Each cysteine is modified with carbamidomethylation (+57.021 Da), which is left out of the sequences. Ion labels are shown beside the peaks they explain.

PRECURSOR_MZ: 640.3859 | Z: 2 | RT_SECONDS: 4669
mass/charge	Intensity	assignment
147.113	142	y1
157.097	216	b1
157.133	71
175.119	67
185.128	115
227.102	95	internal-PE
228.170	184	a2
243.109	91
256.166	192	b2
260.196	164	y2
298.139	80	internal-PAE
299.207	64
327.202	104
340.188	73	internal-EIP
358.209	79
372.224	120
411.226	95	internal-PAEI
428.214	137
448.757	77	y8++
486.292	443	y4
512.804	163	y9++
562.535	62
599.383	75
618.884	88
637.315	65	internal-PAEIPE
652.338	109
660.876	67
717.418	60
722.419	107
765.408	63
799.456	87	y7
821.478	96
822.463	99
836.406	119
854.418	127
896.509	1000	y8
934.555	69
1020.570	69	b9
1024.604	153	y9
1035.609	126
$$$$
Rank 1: (+43.01)-IVKPAEIPELK
Estimated probability: 0.99
Chemical formula: C59H102N14O17
Precursor mass error: +2.0 ppm
Matched intensity: 61%
Bonds covered: 7 of 10
Species: Homo sapiens
Neutral mass: 1278.757 Da
Residues the ladder does not order: A5-I7, P8-E9

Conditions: Species of origin: Homo sapiens. The sample: strain: NB4; material: cells; medium: RPMI-1640; method: label-free nanoLC-MS/MS, Q Exactive, Top10 HCD. Cleaved with trypsin. Fragmentation: HCD.